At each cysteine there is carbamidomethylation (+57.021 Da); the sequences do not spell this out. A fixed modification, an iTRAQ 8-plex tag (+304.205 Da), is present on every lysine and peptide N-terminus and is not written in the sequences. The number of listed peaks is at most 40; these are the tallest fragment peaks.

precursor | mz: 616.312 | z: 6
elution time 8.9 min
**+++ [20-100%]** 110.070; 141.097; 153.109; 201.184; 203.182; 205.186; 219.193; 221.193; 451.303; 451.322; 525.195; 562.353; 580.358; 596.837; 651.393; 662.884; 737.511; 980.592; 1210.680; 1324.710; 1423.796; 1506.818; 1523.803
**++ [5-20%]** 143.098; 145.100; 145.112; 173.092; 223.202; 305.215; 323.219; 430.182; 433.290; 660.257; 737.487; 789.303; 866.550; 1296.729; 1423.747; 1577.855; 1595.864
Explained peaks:
* 451.32 = y1+
* 580.36 = y2+
* 651.39 = y3+
* 737.51 = b1+
* 433.29 = b2++
* 980.59 = b3+
* 1210.68 = b5+
* 1324.71 = b6+
* 1423.80 = b7+
* 1595.86 = b9+
* 562.35 = y2-H2O+
* 596.84 = b5-H2O++
* 1506.82 = b8-H2O+
* 1577.86 = b9-H2O+
* 1296.73 = a6+
* 173.09 = int. TA
* 525.20 = int. HEEE
* 110.07 = H immonium
Sequence: KQDETNVTATSNAGETYHEEEVAEK [90%]
Modifications: only the fixed ones
Calculated mass: 3691.8581 Da
Protein: Uncharacterized protein (Ahy_A09g045038, A0A445BLD8)
Protein positions: 529-553
Order not fixed by the main ion series: E4-T5, T8-A9, T10-V22

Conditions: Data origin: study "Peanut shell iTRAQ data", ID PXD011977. Sample species: Arachis hypogaea. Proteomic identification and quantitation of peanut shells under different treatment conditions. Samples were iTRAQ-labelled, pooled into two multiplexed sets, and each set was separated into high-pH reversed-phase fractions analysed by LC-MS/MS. Recorded for this sample: run type: fraction series; material: shell; extract: high-pH reversed-phase peptide fraction; itraq channels: mixed treatment conditions. Proteins were proteolysed with trypsin. Instrument: TripleTOF 5600.